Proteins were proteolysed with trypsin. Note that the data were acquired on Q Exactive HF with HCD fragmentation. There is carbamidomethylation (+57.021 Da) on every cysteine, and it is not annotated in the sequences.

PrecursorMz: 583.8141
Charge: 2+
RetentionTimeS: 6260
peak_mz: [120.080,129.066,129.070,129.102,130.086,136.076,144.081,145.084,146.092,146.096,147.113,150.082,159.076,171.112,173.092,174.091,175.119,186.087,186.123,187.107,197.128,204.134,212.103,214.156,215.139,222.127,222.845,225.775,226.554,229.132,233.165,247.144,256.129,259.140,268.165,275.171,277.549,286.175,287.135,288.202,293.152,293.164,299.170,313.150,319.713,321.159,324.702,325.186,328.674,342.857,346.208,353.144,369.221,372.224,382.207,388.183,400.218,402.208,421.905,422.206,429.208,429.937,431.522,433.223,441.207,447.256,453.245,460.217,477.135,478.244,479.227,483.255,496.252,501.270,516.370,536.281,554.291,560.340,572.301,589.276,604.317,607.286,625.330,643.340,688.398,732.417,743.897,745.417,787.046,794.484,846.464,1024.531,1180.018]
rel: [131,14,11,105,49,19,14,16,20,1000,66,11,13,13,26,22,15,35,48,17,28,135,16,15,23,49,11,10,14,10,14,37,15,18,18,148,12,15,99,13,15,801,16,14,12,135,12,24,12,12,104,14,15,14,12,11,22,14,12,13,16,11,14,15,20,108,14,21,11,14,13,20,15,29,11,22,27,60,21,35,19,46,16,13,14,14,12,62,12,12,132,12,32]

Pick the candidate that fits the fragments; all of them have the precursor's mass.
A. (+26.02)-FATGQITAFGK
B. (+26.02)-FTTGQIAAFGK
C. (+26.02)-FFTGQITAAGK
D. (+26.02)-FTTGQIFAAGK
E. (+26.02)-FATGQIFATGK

Answer: C ((+26.02)-FFTGQITAAGK). Counting the matched b and y ions gives 3 for A, 4 for B, 14 for C, 6 for D and 3 for E.

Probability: 90%
Labelled peaks: 146.096 -> a1 | 293.164 -> a2 | 275.171 -> y3 | 321.159 -> b2 | 204.134 -> y2 | 846.464 -> y9 | 120.080 -> F immonium | 447.256 -> y5 | 129.102 -> y1-H2O | 346.208 -> y4 | 287.135 -> int TGQ | 147.113 -> y1 | 745.417 -> y8 | 560.340 -> y6 | 130.086 -> y1-NH3 | 186.123 -> y2-H2O | 607.286 -> b5 | 589.276 -> b5-H2O | 186.087 -> int GQ | 197.128 -> int IT-H2O | 173.092 -> int TA | 215.139 -> int IT | 400.218 -> int TGQI | 174.091 -> b1 | 268.165 -> int ITA-H2O | 187.107 -> y2-NH3 | 299.170 -> int GQI | 286.175 -> int ITA | 129.066 -> int AG | 688.398 -> y7 | 159.076 -> int TG | 422.206 -> b3 | 479.227 -> b4